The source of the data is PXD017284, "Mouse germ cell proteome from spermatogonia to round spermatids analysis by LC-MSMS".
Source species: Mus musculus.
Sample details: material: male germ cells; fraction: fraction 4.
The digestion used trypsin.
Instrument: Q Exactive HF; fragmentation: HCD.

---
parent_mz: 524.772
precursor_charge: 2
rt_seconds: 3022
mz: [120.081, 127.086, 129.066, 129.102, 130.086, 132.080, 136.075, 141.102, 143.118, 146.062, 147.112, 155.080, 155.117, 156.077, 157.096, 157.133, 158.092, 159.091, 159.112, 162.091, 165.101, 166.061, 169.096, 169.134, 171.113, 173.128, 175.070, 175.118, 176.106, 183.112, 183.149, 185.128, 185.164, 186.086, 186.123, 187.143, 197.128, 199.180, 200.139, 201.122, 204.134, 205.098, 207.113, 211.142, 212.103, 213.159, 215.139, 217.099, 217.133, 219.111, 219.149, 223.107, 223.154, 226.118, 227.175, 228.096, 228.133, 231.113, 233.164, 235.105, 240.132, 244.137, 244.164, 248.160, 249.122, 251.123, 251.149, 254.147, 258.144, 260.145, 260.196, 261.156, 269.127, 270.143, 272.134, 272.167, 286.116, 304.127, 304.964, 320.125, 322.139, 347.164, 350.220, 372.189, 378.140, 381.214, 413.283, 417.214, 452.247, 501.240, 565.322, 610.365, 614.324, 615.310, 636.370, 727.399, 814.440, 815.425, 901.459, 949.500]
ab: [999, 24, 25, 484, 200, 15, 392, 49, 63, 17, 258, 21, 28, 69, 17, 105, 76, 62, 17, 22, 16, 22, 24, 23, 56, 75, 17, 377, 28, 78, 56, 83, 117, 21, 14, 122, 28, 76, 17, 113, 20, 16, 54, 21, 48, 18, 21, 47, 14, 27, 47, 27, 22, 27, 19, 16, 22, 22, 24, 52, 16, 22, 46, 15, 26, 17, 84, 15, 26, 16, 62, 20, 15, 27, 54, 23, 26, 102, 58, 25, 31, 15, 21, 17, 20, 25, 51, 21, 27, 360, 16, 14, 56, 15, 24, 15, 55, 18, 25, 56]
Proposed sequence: FSSLLPGGN(+0.98)R (confidence 0.98)
Modified residues: deamidation on N9
Intensity explained: 37%
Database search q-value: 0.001
Protein: Snurportin-1 (Snupn, Q80W37)
Location: 153-162
Order not fixed by the main ion series: P6-G7, G8-N9
Peaks accounted for: 120.08: immonium F | 175.12: y1 | 501.24: y5 | 304.13: b3-H2O | 158.09: y1-NH3 | 614.32: y6 | 814.44: y8 | 272.13: y2-H2O | 207.11: a2 | 235.11: b2 | 212.10: int. PGG | 217.10: b2-H2O | 322.14: b3 | 901.46: y9 | 417.21: b4-H2O | 251.12: y5 2+ | 727.40: y7 | 347.16: y3